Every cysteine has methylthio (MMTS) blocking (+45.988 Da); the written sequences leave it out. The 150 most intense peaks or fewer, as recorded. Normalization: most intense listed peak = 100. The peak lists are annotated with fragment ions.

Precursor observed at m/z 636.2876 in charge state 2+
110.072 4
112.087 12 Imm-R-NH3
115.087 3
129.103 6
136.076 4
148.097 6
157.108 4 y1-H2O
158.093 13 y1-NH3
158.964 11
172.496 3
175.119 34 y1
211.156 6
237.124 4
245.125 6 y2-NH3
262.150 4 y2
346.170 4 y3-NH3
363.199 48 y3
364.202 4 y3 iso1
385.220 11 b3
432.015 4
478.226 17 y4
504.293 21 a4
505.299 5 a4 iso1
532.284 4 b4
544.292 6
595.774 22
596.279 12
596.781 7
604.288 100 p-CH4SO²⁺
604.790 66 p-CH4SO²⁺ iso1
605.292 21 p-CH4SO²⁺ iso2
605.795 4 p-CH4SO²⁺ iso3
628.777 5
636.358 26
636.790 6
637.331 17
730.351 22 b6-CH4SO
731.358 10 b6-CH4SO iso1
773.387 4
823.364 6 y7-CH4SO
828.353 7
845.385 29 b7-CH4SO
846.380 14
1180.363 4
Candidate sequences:
#1 RVEFM(+15.99)DDTSR | 99%
Chemical formula: C51H82N16O20S
Calculated monoisotopic mass: 1270.5612 Da
Precursor error: -0.4 ppm
Intensity explained: 71%
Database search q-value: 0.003
Protein: Small ribosomal subunit protein eS28 (RPS28, P62857)
Protein's organism: Homo sapiens
Measured neutral mass: 1270.561 Da
Cleavage: one end was not made by the enzyme
Stretches of unproven order: R1-E3, M5-D6

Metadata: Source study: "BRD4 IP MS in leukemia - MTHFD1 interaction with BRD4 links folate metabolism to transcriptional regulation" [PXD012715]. Organism: Homo sapiens. Sample conditions: material: nuclear extract of leukemia cells; treatment: anti-BRD4 pull-down; extract: BRD4 immunopurification, on-bead digest. The protease here was trypsin. Run on Q Exactive, fragmented with HCD.